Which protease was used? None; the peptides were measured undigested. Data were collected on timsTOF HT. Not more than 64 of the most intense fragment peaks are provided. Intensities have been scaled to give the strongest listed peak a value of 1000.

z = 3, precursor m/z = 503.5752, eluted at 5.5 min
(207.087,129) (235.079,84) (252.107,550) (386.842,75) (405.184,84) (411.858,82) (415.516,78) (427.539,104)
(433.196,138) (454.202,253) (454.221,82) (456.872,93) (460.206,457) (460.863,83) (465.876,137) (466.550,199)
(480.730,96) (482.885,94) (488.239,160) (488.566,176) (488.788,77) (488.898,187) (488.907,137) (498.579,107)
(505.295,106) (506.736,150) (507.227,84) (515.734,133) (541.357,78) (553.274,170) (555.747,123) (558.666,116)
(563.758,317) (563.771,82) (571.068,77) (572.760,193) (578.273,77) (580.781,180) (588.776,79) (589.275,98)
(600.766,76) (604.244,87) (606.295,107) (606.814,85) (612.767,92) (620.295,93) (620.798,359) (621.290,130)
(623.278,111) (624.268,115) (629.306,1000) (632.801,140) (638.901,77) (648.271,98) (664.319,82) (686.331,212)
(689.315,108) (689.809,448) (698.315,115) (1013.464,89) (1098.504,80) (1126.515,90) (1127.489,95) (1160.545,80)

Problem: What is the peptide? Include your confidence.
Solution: HNPPSDRDKESNI
Est. probability: 0.99

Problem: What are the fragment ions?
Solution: {"235.079": "b2-NH3", "252.107": "b2", "460.206": "b8²⁺", "515.734": "b9-NH3²⁺", "553.274": "int(PPSDR)", "580.781": "y10²⁺", "588.776": "b10²⁺", "589.275": "b10²⁺ 13C", "620.295": "y11-H2O²⁺", "620.798": "y11-NH3²⁺", "623.278": "b11-H2O²⁺", "629.306": "y11²⁺", "648.271": "b6", "686.331": "y12²⁺", "689.315": "b12²⁺", "1160.545": "y10"}

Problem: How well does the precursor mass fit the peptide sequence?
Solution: The theoretical m/z is 503.5745, which gives an error of +1.5 ppm.